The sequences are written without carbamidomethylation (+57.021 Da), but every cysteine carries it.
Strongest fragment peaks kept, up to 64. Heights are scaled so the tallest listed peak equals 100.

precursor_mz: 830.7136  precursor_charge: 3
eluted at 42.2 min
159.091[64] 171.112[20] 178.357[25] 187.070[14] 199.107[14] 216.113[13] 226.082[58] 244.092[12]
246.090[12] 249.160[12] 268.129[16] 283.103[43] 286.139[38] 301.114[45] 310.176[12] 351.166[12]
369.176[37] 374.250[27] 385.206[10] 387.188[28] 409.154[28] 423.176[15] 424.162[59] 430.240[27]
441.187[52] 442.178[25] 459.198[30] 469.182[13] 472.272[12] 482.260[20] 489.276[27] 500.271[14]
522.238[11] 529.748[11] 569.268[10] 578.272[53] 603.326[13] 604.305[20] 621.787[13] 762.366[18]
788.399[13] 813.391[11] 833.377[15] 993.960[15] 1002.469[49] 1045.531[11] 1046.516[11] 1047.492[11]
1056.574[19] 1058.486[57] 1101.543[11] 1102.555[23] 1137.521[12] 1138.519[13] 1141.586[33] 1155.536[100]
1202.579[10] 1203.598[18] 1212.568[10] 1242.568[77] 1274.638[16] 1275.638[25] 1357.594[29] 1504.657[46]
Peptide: ENGWPTSTIFDSPPQNDDDRAK, probability 0.99
Mods: none
Formula: C106H156N30O40
Precursor error: +3.8 ppm
Bond coverage: 12 of 21
Neutral mass: 2489.119 Da
Order not shown by the fragments: E1-N2, P5-I9, P14-Q15, N16-D17, R20-K22
Identified fragments: {"y3": 374.250, "y4": 489.276, "y5": 604.305, "y7": 833.377, "y9": 1058.486, "y9²⁺": 529.748, "y10": 1155.536, "y10²⁺": 578.272, "y11": 1242.568, "y11²⁺": 621.787, "y12": 1357.594, "y13": 1504.657, "y18²⁺": 1002.469, "b2": 244.092, "b3": 301.114, "y6-H2O²⁺": 351.166, "y10-H2O": 1137.521, "y10-NH3": 1138.519, "y10-H2O²⁺": 569.268, "y18-NH3²⁺": 993.960, "b2-H2O": 226.082, "b3-H2O": 283.103, "b4-H2O": 469.182, "int. PT-CO": 171.112, "int. PT": 199.107, "int. PTS-H2O": 268.129, "int. PTS": 286.139, "int. PTST": 387.188, "int. PTSTI": 500.271, "imm. W": 159.091}

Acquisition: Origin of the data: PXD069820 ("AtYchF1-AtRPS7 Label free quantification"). The biological material was derived from Arabidopsis thaliana. Sample conditions: material: whole seedlings; time: 11 days old. Digestion was done with trypsin. Instrument: Orbitrap Fusion Lumos (fragmentation by HCD).